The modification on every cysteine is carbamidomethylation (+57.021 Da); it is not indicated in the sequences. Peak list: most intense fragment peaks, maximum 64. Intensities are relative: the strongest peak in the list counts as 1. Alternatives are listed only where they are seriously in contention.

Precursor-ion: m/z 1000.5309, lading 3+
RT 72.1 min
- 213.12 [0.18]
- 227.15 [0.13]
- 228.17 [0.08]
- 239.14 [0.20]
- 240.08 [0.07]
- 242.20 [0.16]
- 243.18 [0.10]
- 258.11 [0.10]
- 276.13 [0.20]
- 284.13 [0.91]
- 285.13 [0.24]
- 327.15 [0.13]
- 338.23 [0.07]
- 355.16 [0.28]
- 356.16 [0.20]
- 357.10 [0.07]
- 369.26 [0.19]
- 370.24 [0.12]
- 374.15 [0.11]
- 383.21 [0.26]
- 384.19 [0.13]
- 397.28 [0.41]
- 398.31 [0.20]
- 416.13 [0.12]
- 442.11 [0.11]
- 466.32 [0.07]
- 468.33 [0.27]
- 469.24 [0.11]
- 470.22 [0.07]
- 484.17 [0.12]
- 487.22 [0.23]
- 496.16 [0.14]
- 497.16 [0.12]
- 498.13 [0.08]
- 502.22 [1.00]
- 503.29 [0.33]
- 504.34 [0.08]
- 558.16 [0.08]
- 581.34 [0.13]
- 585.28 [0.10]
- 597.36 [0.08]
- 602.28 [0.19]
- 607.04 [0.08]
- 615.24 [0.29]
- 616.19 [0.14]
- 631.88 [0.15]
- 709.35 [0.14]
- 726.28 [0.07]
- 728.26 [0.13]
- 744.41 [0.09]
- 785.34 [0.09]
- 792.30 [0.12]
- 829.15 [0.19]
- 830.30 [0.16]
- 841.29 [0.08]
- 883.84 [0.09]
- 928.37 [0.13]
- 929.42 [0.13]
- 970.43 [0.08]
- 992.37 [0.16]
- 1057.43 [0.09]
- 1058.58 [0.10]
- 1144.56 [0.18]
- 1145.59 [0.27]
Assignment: ILQLLQTASAGEDM(+15.99)LIGQMELLLPEEK
How sure: 70%
Lower-ranked matches: ILQLLQTASAGEDMLIGQM(+15.99)ELLLPEEK 20%
The fragments leave the site open.
Protein match: Dimodular nonribosomal peptide synthase (dhbF, P45745)
Protein positions: 415-441
Species: Bacillus subtilis
Neutral mass: 2998.571 Da
Fragment assignments (first sequence):
227.15  b2
258.11  y2-H2O
276.13  y2
327.15  a3
338.23  b3-NH3
355.16  b3
468.33  b4
469.24  b4 13C
484.17  y4-H2O
502.22  y4
503.29  y4 13C
581.34  b5
597.36  y5-H2O
615.24  y5
616.19  y5 13C
709.35  b6
728.26  y6
744.41  b14++
970.43  y8

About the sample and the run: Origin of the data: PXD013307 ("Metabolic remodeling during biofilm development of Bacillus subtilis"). Organism(s): Bacillus subtilis subsp. subtilis NCIB 3610 = ATCC 6051 = DSM 10. Sample conditions: strain: NCIB 3610; material: pellicle biofilm cells; time: 32 h. Protease used: trypsin. For these spectra the fragmentation method was HCD. The fragment scans are low resolution (about ±0.5 m/z).